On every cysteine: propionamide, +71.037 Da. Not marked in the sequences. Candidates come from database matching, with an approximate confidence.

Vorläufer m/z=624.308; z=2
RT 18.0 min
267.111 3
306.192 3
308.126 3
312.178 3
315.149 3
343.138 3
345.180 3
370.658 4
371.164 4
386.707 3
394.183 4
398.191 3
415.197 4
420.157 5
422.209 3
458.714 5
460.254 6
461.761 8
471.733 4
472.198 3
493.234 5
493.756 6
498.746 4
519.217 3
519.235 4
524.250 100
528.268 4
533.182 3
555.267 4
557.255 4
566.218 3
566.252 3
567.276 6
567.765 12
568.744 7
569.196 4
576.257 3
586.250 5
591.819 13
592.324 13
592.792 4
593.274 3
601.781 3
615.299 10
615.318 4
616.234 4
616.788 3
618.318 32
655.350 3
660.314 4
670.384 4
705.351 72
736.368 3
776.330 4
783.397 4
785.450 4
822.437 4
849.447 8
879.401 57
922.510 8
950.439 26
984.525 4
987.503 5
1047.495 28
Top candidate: LSPACSGTSTPR
Chance of being right: 0.99
Could also be: none
Mods: only the fixed ones | Chemical formula: C50H86N16O19S | Monoisotopic mass: 1246.5976 Da | Share of listed intensity explained: 59% | Cleavages seen: 7 of 11 | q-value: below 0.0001 | Protein: Dedicator of cytokinesis protein 3 (DOCK3, Q8IZD9) | Residues: 1636-1647 | Species: Homo sapiens
Explained peaks:
267.111 3 = ?
306.192 3 = ?
308.126 3 = ?
312.178 3 = ?
315.149 3 = ?
343.138 3 = ?
345.180 3 = ?
370.658 4 = ?
371.164 4 = ?
386.707 3 = ?
394.183 4 = ?
398.191 3 = ?
415.197 4 = ?
420.157 5 = int(CSGT)
422.209 3 = ?
458.714 5 = ?
460.254 6 = y4
461.761 8 = ?
471.733 4 = ?
472.198 3 = ?
493.234 5 = ?
493.756 6 = ?
498.746 4 = ?
519.217 3 = ?
519.235 4 = ?
524.250 100 = y10++
528.268 4 = ?
533.182 3 = ?
555.267 4 = ?
557.255 4 = ?
566.218 3 = ?
566.252 3 = ?
567.276 6 = ?
567.765 12 = y11++
568.744 7 = ?
569.196 4 = ?
576.257 3 = ?
586.250 5 = ?
591.819 13 = ?
592.324 13 = ?
592.792 4 = ?
593.274 3 = ?
601.781 3 = ?
615.299 10 = parent-H2O++
615.318 4 = ?
616.234 4 = ?
616.788 3 = ?
618.318 32 = y6
655.350 3 = ?
660.314 4 = ?
670.384 4 = ?
705.351 72 = y7
736.368 3 = ?
776.330 4 = ?
783.397 4 = ?
785.450 4 = ?
822.437 4 = ?
849.447 8 = ?
879.401 57 = y8
922.510 8 = ?
950.439 26 = y9
984.525 4 = ?
987.503 5 = ?
1047.495 28 = y10

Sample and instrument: Species of origin: Homo sapiens. Sample details: material: cerebral cortex; clinical group: chronic traumatic encephalopathy; extract: sarkosyl-insoluble fraction. Enzyme used for proteolysis: trypsin. Spectrometer: timsTOF Pro.